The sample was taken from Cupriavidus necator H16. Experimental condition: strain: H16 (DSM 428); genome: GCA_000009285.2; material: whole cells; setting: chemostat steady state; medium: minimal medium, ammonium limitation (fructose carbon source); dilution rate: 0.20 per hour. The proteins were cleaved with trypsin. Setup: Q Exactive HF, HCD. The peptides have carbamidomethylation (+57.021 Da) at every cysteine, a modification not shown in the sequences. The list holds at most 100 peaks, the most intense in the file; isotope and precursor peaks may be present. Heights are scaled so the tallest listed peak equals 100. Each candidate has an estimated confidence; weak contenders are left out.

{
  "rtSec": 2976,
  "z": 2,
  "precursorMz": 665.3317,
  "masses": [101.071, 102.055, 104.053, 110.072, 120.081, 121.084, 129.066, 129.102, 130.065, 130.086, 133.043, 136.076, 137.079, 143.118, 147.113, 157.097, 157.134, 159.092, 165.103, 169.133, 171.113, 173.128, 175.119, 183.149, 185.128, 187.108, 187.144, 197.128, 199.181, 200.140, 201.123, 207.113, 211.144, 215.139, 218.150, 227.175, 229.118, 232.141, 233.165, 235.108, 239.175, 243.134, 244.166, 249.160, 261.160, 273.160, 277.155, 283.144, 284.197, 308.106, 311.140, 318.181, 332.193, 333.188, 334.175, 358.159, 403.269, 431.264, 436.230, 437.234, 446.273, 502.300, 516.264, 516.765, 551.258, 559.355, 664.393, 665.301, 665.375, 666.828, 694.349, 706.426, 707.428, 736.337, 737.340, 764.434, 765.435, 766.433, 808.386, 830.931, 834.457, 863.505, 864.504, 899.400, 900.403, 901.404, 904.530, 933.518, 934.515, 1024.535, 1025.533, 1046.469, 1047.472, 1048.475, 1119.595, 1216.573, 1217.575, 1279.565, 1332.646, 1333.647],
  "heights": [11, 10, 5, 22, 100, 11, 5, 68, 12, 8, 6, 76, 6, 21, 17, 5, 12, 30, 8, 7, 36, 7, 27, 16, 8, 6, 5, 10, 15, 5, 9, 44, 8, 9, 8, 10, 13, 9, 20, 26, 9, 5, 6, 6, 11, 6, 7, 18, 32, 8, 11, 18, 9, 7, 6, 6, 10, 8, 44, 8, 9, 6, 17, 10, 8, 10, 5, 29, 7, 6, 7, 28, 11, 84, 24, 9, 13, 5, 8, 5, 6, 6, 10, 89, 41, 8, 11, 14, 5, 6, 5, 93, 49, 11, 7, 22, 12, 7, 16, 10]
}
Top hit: IGIFYANDGFGR (99%)
Modified residues: none | Molecular formula: C62H88N16O17 | Error: -1.9 ppm | Matched intensity: 58% | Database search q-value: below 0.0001 | Protein: ABC transporter permease (H16_B0061, Q0K557) | Observed mass: 1328.649 Da | Residues whose order the peaks leave open: A6-N7, G9-F10
Peaks accounted for: 175.119 y1 | 232.141 y2 | 436.230 y4 | 551.258 y5 | 736.337 y7 | 899.400 y8 | 1046.469 y9 | 1216.573 y11 | 171.113 b2 | 284.197 b3 | 431.264 b4 | 143.118 a2 | 403.269 a4 | 207.113 YA-CO internal | 233.165 IF-CO internal | 235.108 YA internal | 261.160 IF internal | 283.144 FY-CO internal | 311.140 FY internal | 318.181 GIF internal | 120.081 F immonium | 136.076 Y immonium | 121.084 F immonium iso1 | 137.079 Y immonium iso1 | 437.234 y4 iso1 | 737.340 y7 iso1 | 900.403 y8 iso1 | 901.404 y8 iso2 | 1047.472 y9 iso1 | 1048.475 y9 iso2 | 1217.575 y11 iso1